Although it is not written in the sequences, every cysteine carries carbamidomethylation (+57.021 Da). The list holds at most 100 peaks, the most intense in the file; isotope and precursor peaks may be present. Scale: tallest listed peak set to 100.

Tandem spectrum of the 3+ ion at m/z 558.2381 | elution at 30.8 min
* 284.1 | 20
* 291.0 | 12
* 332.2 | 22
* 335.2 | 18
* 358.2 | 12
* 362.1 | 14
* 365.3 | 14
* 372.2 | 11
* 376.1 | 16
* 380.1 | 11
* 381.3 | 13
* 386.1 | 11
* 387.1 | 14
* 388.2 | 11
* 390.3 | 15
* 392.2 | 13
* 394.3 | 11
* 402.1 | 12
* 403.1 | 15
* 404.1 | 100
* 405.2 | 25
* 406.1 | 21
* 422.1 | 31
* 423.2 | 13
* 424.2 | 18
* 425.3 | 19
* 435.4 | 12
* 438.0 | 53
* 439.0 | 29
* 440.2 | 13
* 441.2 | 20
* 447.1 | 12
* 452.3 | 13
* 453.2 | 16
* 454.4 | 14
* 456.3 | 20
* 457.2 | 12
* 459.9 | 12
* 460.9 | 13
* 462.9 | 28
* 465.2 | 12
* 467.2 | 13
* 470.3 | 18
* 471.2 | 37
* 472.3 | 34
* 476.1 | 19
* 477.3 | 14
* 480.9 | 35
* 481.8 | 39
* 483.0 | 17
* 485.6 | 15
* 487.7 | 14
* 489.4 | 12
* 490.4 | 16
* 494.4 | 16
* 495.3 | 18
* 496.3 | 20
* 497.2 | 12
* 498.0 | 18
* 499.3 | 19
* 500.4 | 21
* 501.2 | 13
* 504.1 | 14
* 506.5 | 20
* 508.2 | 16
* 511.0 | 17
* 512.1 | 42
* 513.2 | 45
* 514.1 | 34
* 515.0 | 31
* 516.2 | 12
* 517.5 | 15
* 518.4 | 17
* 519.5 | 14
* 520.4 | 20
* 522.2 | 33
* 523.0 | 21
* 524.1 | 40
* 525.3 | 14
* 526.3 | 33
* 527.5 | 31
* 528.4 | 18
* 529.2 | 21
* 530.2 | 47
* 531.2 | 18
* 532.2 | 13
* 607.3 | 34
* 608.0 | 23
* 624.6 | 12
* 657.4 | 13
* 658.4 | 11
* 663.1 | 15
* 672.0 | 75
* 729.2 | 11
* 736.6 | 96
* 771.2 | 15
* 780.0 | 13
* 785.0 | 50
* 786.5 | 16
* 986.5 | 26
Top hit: NSEECEYGFPERR
Match probability: 0.90
Not ruled out: none close
Molecular formula: C69H101N21O26S; Monoisotopic mass: 1671.6947 Da; Mass error: -1.4 ppm; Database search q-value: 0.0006; Protein: Activated protein kinase C receptor homolog (TCDM_07871, V5BDQ2); Protein's organism: Trypanosoma cruzi; Observed mass: 1671.692 Da; Residues whose order the peaks leave open: E3-E6, G8-R13
Interpreted peaks: 736.6 = y11++, 672.0 = y10++ or b11++, 607.3 = y9++ or b10++, 462.9 = y7++, 780.0 = y12++, 381.3 = y6++

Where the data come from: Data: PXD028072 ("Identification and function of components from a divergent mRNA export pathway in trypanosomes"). Source organism: Trypanosoma cruzi Dm28c. The sample: strain: Dm28c; genotype: wild type. Digestion was done with trypsin. The spectra were recorded on LTQ Orbitrap XL ETD. Fragment m/z values are accurate only to about 0.5.